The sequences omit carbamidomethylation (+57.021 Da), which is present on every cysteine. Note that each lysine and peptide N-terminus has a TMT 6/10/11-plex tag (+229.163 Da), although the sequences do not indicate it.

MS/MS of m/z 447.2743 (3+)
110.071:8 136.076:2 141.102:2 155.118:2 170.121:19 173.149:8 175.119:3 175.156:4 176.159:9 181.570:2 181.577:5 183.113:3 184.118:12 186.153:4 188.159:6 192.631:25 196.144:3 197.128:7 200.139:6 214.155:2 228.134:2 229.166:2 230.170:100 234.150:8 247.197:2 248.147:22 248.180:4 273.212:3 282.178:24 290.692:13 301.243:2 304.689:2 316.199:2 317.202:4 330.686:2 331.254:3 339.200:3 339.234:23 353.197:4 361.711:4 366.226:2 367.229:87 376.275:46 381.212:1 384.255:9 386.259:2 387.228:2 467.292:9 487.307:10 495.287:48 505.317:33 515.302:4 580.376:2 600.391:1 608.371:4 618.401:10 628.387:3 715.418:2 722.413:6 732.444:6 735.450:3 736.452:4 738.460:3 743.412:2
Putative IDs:
1) HQINIEK	almost certain, 99%
Chemical formula: C54[13C]8H104N14[15N]2O16 | Monoisotopic mass: 1338.8025 Da | Intensity explained: 68% | Backbone bonds with an ion: 6 of 6 | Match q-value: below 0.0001 | Source protein: Syntaxin-17 (Stx17, Q9D0I4) | Residues: 35-41 | Protein's organism: Mus musculus | Stretches of unproven order: none
Peak assignments: y1 376.275, y2 505.317, y3 618.401, y4 732.444, b1 367.229, b1++ 184.118, b2 495.287, b2++ 248.147, b3 608.371, b3++ 304.689, b4 722.413, b4++ 361.711, y2-H2O 487.307, y3-H2O 600.391, y4-NH3 715.418, b4-NH3++ 353.197, a1 339.234, a2 467.292, a3 580.376, internal IN-CO 200.139, internal IN 228.134, immonium H 110.071, tag ion 230.170

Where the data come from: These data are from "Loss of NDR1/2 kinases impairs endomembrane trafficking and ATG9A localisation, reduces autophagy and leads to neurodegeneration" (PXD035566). Source organism: Mus musculus. The digestion used trypsin. Recorded with HCD fragmentation (instrument: Orbitrap Eclipse).